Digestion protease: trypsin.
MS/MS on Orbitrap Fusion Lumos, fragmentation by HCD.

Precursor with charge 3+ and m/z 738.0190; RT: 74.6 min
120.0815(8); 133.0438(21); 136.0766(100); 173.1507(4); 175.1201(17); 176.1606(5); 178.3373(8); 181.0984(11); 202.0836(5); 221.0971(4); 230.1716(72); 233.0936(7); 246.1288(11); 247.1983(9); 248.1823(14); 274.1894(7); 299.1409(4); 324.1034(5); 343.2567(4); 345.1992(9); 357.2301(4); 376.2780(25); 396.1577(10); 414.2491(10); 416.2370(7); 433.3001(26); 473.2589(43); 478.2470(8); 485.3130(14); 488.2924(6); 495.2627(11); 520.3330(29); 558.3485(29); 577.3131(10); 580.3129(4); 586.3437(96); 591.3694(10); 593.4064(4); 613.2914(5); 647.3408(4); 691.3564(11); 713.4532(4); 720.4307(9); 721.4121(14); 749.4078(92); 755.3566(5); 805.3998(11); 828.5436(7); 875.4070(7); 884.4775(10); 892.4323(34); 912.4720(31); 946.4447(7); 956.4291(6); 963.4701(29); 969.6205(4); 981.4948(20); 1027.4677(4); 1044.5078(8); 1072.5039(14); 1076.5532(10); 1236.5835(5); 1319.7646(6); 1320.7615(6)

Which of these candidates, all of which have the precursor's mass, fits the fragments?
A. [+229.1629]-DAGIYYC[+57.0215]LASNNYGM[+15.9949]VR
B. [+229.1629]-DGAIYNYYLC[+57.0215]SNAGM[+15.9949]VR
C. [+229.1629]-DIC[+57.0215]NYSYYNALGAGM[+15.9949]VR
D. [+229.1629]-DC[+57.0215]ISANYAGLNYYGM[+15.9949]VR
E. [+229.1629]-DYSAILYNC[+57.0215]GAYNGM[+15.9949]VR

[+229.1629]-DAGIYYC[+57.0215]LASNNYGM[+15.9949]VR, option A.

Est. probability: 99%
Peak assignments:
  175.1201 y1
  274.1894 y2
  478.2470 y4
  755.3566 y6
  956.4291 y8
  1027.4677 y9
  345.1992 b1
  416.2370 b2
  473.2589 b3
  586.3437 b4
  749.4078 b5
  912.4720 b6
  1072.5039 b7
  414.2491 y4-CH4SO
  577.3131 y5-CH4SO
  691.3564 y6-CH4SO
  805.3998 y7-CH4SO
  892.4323 y8-CH4SO
  963.4701 y9-CH4SO
  1076.5532 y10-CH4SO
  1236.5835 y11-CH4SO
  558.3485 a4
  721.4121 a5
  884.4775 a6
  1044.5078 a7
  202.0836 int(SN)
  324.1034 int(YC[+57.0215])
  133.0438 immonium C(cam)
  136.0766 immonium Y
  230.1716 intact tag